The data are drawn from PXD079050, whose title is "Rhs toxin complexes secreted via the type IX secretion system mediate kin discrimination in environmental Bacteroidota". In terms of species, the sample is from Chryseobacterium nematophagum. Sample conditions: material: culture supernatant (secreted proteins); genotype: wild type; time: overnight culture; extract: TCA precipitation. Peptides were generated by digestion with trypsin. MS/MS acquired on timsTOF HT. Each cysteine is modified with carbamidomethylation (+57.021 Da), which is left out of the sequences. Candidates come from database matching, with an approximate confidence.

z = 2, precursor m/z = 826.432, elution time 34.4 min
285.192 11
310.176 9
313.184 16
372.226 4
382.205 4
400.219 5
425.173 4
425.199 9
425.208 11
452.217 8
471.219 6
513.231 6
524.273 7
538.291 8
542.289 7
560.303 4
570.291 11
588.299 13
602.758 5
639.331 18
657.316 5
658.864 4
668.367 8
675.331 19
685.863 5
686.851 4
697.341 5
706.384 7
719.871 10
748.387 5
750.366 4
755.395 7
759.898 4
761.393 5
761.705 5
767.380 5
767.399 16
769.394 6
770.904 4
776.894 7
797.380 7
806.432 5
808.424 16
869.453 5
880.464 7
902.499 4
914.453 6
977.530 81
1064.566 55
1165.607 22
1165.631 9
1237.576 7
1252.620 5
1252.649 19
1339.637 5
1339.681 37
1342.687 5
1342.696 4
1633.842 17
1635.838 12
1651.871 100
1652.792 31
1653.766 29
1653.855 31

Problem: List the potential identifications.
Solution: VGGVSSTSPIQTIDYK (99%)

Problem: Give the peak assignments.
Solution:
285.19: a4
310.18: y2
313.18: b4
372.23: a5
382.21: b5-H2O
400.22: b5
425.20: y3
524.27: y9-NH3^2+
538.29: y4
560.30: a7
570.29: b7-H2O
588.30: b7
639.33: y5
657.32: b8-H2O
675.33: b8
719.87: y13^2+
748.39: y14^2+
750.37: y6-NH3
767.40: y6
776.89: y15^2+
880.46: y7
977.53: y8
1064.57: y9
1165.61: y10
1252.65: y11
1339.68: y12
1342.69: b14